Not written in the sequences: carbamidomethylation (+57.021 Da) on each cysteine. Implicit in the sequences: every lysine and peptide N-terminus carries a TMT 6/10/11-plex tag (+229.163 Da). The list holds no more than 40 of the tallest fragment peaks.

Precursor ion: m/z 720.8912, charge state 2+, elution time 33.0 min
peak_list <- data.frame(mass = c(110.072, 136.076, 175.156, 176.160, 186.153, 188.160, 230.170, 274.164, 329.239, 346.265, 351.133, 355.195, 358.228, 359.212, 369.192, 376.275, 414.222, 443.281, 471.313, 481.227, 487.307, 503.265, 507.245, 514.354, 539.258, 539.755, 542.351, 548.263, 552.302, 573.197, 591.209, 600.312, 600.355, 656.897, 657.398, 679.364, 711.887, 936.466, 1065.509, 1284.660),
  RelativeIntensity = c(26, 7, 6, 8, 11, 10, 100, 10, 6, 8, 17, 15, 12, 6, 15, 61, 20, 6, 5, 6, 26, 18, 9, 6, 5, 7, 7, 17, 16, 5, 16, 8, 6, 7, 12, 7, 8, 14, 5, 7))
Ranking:
1. VNVVEQEK with a calcium ion in place of two protons (+37.947 Da); the site is not settled [probable]
Peaks accounted for: whole tag 230.170, y1 376.275, y2-H2O 487.307, y7-NH3²⁺ 548.263, b6 936.466, prec-H2O²⁺ 711.887, b3 542.351, b2 443.281, b1 329.239, a3 514.354, b7 1065.509

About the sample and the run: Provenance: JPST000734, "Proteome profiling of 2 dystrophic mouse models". The specimen is from Mus musculus. Sample conditions: strain: C57BL/6 background; material: tibialis anterior muscle; health: mixed: healthy and Duchenne muscular dystrophy models; multiplexed genotypes: wild type, mdx, mdx52 (3 mice each); fraction: IEF fraction 59. Enzymatic digestion was performed using trypsin. Run on Q Exactive, fragmented with HCD.